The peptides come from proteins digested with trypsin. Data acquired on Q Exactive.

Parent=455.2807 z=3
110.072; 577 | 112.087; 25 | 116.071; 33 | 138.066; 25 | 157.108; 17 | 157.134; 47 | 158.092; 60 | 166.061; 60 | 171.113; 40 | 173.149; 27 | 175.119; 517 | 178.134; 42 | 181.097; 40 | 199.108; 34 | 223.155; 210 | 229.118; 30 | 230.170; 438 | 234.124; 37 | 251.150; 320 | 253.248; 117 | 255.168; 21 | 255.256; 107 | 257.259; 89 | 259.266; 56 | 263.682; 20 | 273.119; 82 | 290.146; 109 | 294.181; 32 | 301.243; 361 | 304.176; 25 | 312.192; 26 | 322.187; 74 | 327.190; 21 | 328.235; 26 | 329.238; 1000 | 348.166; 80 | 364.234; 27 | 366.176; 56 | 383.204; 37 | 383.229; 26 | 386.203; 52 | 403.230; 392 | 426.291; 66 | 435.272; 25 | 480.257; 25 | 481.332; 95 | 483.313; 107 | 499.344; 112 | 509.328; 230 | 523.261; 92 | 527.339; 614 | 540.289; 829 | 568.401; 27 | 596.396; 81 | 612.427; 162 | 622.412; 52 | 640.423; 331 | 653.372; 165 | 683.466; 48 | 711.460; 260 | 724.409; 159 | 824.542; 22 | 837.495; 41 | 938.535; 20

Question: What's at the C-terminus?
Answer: Residue: arginine (R).

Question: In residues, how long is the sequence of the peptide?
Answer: The peptide is 10 residues long.

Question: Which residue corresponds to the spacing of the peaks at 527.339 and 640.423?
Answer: The difference is 113.084, which corresponds to leucine or isoleucine (L/I), residue mass 113.084.

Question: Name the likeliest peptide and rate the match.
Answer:
#1 (tmt)-VPTLAIHLDR | confident, 99%

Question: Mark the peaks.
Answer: 329.238 b1, 540.289 y4, 527.339 b3, 110.072 Imm-H, 175.119 y1, 230.170 whole tag, 403.230 y3, 301.243 a1, 640.423 b4, 251.150 int. IH, 711.460 b5, 509.328 b3-H2O, 223.155 int. IH-CO, 653.372 y5, 612.427 a4, 724.409 y6, 499.344 a3, 290.146 y2, 523.261 y4-NH3, 273.119 y2-NH3, 322.187 int. AIH, 426.291 b2, 158.092 y1-NH3, 366.176 int. HLD, 386.203 y3-NH3, 622.412 b4-H2O, 683.466 a5, 837.495 y7, 171.113 int. PT-CO, 181.097 int. PT-H2O, 199.108 int. PT, 294.181 int. PTL-H2O, 229.118 int. LD, 364.234 int. IHL, 312.192 int. PTL, 383.229 int. PTLA, 435.272 int. LAIH, 112.087 Imm-R-NH3, 824.542 b6, 327.190 y5++, 938.535 y8, 157.108 y1-H2O

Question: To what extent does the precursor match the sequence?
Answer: The error is +1.2 ppm relative to the theoretical m/z of 455.2802.

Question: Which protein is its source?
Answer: Aspartyl aminopeptidase (KIW84_054054, A0A9D4WUR9, Pisum sativum), residues 159 to 168.

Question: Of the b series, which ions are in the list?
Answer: b1, b2, b3, b4, b5 and b6.

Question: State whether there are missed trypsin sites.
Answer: None were missed.